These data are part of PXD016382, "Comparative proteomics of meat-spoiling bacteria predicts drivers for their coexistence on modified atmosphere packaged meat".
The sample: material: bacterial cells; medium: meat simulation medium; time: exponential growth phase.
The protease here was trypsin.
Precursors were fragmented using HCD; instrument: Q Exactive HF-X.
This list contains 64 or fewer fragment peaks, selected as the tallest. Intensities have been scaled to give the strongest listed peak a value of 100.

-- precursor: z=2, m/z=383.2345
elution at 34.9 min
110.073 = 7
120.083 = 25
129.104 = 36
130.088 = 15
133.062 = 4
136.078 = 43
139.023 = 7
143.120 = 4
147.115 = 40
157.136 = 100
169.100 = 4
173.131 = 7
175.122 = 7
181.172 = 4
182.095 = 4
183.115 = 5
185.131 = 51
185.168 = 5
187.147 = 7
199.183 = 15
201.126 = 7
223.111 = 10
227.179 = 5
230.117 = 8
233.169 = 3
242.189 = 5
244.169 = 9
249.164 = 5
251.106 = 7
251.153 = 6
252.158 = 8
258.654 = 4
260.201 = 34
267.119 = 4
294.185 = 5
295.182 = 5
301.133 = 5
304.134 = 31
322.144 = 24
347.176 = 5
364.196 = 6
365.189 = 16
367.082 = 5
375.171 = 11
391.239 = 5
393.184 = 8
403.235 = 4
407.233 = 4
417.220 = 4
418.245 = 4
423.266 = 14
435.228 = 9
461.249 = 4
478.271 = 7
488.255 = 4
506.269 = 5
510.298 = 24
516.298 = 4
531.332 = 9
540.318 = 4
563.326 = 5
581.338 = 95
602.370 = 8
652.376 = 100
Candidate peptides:
1. LAASYLK (prob. 99%)
PTMs: none; Chemical formula: C36H60N8O10; Precursor mass error: +14.6 ppm; Matched intensity: 72%; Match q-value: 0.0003; Observed mass: 764.454 Da
Interpreted peaks: 147.115 = y(1)+ | 260.201 = y(2)+ | 423.266 = y(3)+ | 510.298 = y(4)+ | 581.338 = y(5)+ | 652.376 = y(6)+ | 185.131 = b(2)+ | 506.269 = b(5)+ | 129.104 = y(1)-H2O+ | 130.088 = y(1)-NH3+ | 242.189 = y(2)-H2O+ | 563.326 = y(5)-H2O+ | 488.255 = b(5)-H2O+ | 157.136 = a(2)+ | 478.271 = a(5)+ | 223.111 = internal SY-CO | 230.117 = internal AAS | 251.106 = internal SY | 304.134 = internal ASY-H2O | 322.144 = internal ASY | 393.184 = internal AASY | 435.228 = internal ASYL | 136.078 = imm. Y